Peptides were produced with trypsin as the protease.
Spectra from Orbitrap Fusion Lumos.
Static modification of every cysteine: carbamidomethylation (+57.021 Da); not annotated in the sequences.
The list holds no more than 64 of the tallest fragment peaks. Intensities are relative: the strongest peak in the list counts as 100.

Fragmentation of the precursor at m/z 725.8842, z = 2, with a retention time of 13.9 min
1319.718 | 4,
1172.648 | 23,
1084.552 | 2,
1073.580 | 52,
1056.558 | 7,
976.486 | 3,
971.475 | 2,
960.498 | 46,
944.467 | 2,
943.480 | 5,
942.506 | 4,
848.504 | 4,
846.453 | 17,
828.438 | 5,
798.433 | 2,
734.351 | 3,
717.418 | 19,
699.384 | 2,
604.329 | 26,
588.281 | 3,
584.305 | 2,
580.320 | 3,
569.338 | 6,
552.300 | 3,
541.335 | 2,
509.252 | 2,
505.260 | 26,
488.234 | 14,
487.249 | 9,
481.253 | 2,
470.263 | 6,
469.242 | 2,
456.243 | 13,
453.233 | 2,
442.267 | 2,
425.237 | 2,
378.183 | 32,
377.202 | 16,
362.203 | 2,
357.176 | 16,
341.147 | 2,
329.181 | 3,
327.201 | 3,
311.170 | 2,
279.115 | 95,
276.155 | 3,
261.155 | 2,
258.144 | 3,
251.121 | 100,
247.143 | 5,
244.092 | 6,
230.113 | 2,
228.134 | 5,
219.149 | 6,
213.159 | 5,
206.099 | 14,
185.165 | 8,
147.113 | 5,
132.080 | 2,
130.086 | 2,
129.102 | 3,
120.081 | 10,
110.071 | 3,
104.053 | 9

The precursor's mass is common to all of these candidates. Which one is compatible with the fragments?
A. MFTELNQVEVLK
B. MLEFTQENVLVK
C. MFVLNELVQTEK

MFVLNELVQTEK, labeled C.

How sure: confident, 99%
Fragment assignments: y1 +K at 147.113, y2 +E at 276.155, y3 +T at 377.202, y4 +Q at 505.260, y5 +V at 604.329, y6 +L at 717.418, y7 +E at 846.453, y8 +N at 960.498, y9 +L at 1073.580, y10 +V at 1172.648, y11 +F at 1319.718, b2 +MF at 279.115, b3 +V at 378.183, b6 +LNE at 734.351, y1-H2O at 129.102, y1-NH3 at 130.086, y2-H2O at 258.144, y4-H2O at 487.249, y4-NH3 at 488.234, y7-H2O at 828.438, y8-NH3 at 943.480, b5-NH3 at 588.281, b9-H2O at 1056.558, a2 at 251.121, internal VL-CO at 185.165, internal VL at 213.159, internal FV-CO at 219.149, internal LN at 228.134, internal QT at 230.113, internal NE at 244.092, internal FV at 247.143, internal VQT-H2O at 311.170, internal VLN at 327.201, internal VQT at 329.181, internal LNE at 357.176, internal LVQT at 442.267, internal VLNE at 456.243, internal LNEL at 470.263, immonium M at 104.053, immonium F at 120.081